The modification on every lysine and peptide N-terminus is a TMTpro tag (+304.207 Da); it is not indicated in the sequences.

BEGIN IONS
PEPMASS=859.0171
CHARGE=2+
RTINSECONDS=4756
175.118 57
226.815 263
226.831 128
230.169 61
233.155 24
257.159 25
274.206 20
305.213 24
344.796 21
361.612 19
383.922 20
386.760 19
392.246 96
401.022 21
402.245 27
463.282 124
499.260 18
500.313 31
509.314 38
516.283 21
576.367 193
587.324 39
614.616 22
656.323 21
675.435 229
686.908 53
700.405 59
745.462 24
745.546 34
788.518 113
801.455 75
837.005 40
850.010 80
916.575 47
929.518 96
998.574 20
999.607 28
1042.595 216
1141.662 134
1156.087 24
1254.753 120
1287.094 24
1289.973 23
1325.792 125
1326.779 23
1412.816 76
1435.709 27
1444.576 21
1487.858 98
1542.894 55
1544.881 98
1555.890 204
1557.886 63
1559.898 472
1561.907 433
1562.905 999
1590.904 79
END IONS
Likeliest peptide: SALVIQTLANGAVR
Confidence: high, 99%
Close rivals: nothing close
Mods: only the fixed ones; Molecular formula: C69[13C]7H134N20[15N]2O22; Monoisotopic mass: 1716.0219 Da; Precursor mass error: -1.3 ppm; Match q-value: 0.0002; Precursor neutral mass: 1716.020 Da
Marked peaks: y1 = 175.12; y2-NH3 = 257.16; tag ion = 305.21; b1 = 392.25; y4 = 402.25; b2 = 463.28; y5-NH3 = 499.26; y5 = 516.28; b3 = 576.37; y6 = 587.32; b4 = 675.44; y7 = 700.41; b5 = 788.52; y8 = 801.46; parent-H2O++ = 850.01; b6 = 916.58; y9 = 929.52; b7-H2O = 999.61; y10 = 1042.60; y11 = 1141.66; y12 = 1254.75; y13 = 1325.79

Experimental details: The peptides result from digestion with trypsin. MS used: Orbitrap Fusion Lumos.